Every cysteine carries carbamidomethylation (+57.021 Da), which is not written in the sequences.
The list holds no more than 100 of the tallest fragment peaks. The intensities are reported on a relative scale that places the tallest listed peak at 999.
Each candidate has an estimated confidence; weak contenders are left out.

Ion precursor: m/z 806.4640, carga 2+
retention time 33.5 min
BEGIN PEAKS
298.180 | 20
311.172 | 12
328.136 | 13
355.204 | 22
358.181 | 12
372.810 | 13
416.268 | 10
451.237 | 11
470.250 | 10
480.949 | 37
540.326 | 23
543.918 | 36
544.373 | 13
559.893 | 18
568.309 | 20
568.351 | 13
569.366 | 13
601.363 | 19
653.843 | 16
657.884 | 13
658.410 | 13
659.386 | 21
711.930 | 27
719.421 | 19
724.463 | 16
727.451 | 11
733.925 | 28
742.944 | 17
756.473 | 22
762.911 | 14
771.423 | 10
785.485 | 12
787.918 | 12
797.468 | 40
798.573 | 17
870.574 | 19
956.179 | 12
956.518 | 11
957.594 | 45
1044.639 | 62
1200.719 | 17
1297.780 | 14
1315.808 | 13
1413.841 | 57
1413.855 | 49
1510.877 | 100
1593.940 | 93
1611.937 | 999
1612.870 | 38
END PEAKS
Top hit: TPVGGGVSSLNVQLRK
Certainty: highly likely
Mods: none
Chemical formula: C69H122N22O22
Calculated monoisotopic mass: 1610.9104 Da
Precursor error: +1.9 ppm
Intensity explained: 67%
Backbone bonds with an ion: 9 of 15
Precursor neutral mass: 1610.913 Da
Order not fixed by the main ion series: G6-V7, L10-V12, Q13-K16
Matched peaks:
- 298.180: b3
- 355.204: b4
- 451.237: b6-18
- 544.373: y4
- 568.309: b7
- 657.884: y13^2
- 797.468: precursor-18^2
- 870.574: y7
- 957.594: y8
- 1044.639: y9
- 1200.719: y11
- 1413.841: y14
- 1510.877: y15
- 1611.937: precursor

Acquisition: Species of origin: Arabidopsis thaliana. Conditions of this sample: material: seedlings; time: 10 days; extract: anti-GFP immunoprecipitation. The proteins had been digested by trypsin. Spectra were recorded on timsTOF Pro using CID fragmentation.